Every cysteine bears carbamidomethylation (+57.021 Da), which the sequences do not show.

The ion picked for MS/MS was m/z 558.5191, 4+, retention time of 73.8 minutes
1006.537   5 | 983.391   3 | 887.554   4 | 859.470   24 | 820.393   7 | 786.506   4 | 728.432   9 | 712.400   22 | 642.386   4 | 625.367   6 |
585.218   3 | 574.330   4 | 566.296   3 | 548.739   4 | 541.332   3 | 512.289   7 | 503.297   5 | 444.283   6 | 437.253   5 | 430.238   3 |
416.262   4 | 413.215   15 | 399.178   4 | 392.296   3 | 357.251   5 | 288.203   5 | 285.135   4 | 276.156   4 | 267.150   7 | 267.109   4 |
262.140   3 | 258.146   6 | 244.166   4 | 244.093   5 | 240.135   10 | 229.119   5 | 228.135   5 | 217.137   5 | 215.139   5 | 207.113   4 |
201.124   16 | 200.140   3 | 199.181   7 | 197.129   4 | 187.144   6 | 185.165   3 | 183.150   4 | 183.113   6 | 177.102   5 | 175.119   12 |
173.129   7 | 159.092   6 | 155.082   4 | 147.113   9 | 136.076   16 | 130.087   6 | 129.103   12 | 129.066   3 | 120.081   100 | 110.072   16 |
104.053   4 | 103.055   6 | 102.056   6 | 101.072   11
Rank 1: LNFHPDQEDQFFSLVHEK picked at isotope +1
Est. probability: 0.90
Molecular formula: C102H144N26O31; Theoretical neutral mass: 2229.0491 Da; Explained intensity: 63%; Bond coverage: 10 of 17; Protein: FAST kinase domain-containing protein 4 (TBRG4, Q969Z0); Protein positions: 379-396; Protein's organism: Homo sapiens; Order taken from the database: L1-N2, F3-D9
Annotation:
1006.537   5 [y8] | 983.391   3 [?] | 887.554   4 [?] | 859.470   24 [y7] | 820.393   7 [?] | 786.506   4 [?] | 728.432   9 [?] | 712.400   22 [y6] | 642.386   4 [?] | 625.367   6 [y5] |
585.218   3 [int PDQED] | 574.330   4 [?] | 566.296   3 [?] | 548.739   4 [b9++] | 541.332   3 [?] | 512.289   7 [y4] | 503.297   5 [?] | 444.283   6 [?] | 437.253   5 [int SLVH] | 430.238   3 [y7++] |
416.262   4 [?] | 413.215   15 [y3] | 399.178   4 [int NFH] | 392.296   3 [?] | 357.251   5 [?] | 288.203   5 [?] | 285.135   4 [int FH] | 276.156   4 [y2] | 267.150   7 [?] | 267.109   4 [int HE] |
262.140   3 [?] | 258.146   6 [y2-H2O] | 244.166   4 [?] | 244.093   5 [int DQ] | 240.135   10 [?] | 229.119   5 [?] | 228.135   5 [b2] | 217.137   5 [?] | 215.139   5 [?] | 207.113   4 [y3++] |
201.124   16 [int SL] | 200.140   3 [a2] | 199.181   7 [?] | 197.129   4 [?] | 187.144   6 [?] | 185.165   3 [?] | 183.150   4 [?] | 183.113   6 [int SL-H2O] | 177.102   5 [?] | 175.119   12 [?] |
173.129   7 [int SL-CO] | 159.092   6 [?] | 155.082   4 [?] | 147.113   9 [y1] | 136.076   16 [?] | 130.087   6 [y1-NH3] | 129.103   12 [y1-H2O] | 129.066   3 [?] | 120.081   100 [Imm-F] | 110.072   16 [Imm-H] |
104.053   4 [?] | 103.055   6 [?] | 102.056   6 [Imm-E] | 101.072   11 [Imm-Q]

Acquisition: Source species: Homo sapiens. Sample conditions: material: kidney tissue; method: LC-MS/MS, Q Exactive HF. Digested with trypsin. Fragmentation method: HCD.